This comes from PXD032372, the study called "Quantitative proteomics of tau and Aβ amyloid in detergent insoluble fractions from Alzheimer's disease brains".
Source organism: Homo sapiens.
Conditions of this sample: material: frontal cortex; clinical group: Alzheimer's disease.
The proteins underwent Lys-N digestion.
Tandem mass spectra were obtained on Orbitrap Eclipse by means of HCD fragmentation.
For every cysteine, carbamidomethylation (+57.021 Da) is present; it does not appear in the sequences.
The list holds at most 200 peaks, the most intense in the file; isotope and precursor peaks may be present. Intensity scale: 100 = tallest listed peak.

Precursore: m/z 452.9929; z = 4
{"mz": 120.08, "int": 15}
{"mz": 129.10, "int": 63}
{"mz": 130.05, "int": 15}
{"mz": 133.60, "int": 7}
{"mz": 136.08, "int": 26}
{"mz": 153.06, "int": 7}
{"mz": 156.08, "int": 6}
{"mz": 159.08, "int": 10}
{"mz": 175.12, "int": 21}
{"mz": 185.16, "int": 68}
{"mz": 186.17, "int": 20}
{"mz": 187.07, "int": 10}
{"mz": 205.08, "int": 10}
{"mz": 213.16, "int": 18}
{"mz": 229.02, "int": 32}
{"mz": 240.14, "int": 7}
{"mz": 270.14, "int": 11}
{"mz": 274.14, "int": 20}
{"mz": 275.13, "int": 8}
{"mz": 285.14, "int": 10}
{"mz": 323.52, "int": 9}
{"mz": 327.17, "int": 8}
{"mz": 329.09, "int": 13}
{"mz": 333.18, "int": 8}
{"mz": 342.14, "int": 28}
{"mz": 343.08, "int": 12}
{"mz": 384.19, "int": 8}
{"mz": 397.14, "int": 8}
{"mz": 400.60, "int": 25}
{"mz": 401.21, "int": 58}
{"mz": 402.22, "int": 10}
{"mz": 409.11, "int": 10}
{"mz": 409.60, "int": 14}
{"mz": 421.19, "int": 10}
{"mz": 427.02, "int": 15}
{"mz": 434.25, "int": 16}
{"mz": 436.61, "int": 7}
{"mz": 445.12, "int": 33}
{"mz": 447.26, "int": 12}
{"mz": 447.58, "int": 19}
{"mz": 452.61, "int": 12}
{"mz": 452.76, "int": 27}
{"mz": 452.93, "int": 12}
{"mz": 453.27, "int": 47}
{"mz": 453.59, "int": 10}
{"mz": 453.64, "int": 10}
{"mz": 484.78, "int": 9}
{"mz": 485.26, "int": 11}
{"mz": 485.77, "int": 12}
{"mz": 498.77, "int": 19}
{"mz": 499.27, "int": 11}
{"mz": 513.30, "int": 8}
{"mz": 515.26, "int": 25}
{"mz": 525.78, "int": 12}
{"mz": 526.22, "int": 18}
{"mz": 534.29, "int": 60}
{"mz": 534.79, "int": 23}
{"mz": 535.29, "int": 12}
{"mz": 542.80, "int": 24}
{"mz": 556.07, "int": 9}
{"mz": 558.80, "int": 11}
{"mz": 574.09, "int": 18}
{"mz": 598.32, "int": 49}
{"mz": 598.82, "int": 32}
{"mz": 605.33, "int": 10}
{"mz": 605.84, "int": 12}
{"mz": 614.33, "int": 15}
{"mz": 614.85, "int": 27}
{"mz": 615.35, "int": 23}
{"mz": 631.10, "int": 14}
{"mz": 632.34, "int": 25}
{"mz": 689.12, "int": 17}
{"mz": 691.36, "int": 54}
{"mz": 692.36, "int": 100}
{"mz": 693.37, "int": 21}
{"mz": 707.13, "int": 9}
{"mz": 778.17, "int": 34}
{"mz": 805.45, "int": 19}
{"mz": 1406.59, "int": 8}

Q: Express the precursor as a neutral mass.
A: 1807.942 Da, from (m/z − 1.00728) × 4.

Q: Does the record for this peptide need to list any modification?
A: None.

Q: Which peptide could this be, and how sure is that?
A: KLRAFHNEAQVNPER
Estimated confidence: very strong

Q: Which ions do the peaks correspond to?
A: {"120.08": "imm(F)", "175.12": "y1", "384.19": "y3-NH3", "401.21": "y3", "434.25": "b7++", "498.77": "b8++", "499.27": "b8++ M+1", "515.26": "y4", "534.29": "b9++", "534.79": "b9++ M+1", "535.29": "b9++ M+2", "598.32": "b10++", "598.82": "b10++ M+1", "614.33": "y5"}

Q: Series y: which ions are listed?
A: y1, y3, y4 and y5.